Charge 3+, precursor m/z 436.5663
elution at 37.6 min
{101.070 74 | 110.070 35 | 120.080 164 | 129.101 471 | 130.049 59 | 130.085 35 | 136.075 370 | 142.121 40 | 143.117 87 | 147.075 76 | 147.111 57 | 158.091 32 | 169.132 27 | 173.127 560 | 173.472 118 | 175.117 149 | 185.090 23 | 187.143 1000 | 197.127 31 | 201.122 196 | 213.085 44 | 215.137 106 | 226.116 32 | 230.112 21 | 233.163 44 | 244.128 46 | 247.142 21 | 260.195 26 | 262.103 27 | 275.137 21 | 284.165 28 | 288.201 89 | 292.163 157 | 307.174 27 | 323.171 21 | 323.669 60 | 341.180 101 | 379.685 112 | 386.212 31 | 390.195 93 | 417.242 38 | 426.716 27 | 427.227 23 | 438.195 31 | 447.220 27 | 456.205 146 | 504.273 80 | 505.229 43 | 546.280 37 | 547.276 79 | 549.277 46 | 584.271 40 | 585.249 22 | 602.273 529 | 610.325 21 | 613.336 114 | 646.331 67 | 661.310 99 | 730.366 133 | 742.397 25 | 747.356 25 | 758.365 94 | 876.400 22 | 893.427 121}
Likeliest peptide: TLSIYKPDKDQ
Conf.: 99%
Mods: none | Mass error: +0.1 ppm | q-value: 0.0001 | Observed mass: 1306.677 Da | Order not shown by the fragments: T1-L2, S3-I4, P7-D8
Fragment assignments:
147.075 y1
262.103 y2
390.195 y3
602.273 y5
730.366 y6
893.427 y7
447.220 y7²⁺
547.276 y9²⁺
215.137 b2
130.049 y1-NH3
584.271 y5-H2O
585.249 y5-NH3
876.400 y7-NH3
197.127 b2-H2O
187.143 a2
173.127 internal-LS-CO
185.090 internal-PD-CO
201.122 internal-LS
213.085 internal-PD
244.128 internal-DK
292.163 internal-YK
341.180 internal-KPD
456.205 internal-PDKD
101.070 immonium Q
136.075 immonium Y

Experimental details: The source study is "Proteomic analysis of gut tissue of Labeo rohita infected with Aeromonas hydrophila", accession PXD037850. The material is from Labeo rohita. Sample conditions: material: intestine tissue; treatment: vehicle (PBS injection); time: 48 hours post infection. Protease used: trypsin. Recorded with HCD fragmentation (instrument: Orbitrap Fusion).